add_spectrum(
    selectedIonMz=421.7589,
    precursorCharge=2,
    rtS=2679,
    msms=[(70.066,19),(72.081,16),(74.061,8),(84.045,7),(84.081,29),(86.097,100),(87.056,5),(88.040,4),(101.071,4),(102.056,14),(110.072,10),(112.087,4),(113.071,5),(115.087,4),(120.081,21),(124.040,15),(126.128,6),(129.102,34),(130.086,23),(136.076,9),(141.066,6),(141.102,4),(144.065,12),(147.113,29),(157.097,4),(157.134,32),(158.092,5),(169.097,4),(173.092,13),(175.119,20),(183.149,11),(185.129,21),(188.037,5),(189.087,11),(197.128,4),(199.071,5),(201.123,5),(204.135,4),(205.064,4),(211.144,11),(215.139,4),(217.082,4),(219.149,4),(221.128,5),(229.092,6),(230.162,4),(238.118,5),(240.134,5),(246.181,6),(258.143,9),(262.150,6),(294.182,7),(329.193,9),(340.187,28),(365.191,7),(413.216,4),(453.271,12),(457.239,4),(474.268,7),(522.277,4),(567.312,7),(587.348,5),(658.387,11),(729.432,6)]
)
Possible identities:
1. LAALNNVK 99%
Mods: none
Chemical formula: C37H67N11O11
Calculated mass: 841.5022 Da
Precursor error: +1.3 ppm
Intensity explained: 48%
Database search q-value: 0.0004
From protein: Beta-lactamase-like protein 2 homolog (Y53F4B.39, Q95Q18)
Taxon: Caenorhabditis elegans
Observed mass: 841.503 Da
What each peak is:
86.097  Imm-L/I
129.102  y1-H2O
157.134  a2
84.081  Imm-K-NH3
147.113  y1
130.086  y1-NH3
185.129  b2
72.081  Imm-V
658.387  y6
294.182  y5++
474.268  y4
729.432  y7
246.181  y2
87.056  Imm-N
587.348  y5
413.216  int ALNN
457.239  y4-NH3

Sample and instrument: Species listed for the study: Caenorhabditis elegans and Homo sapiens. Proteins were proteolysed with trypsin. Tandem mass spectra were obtained on Q Exactive HF by means of HCD fragmentation.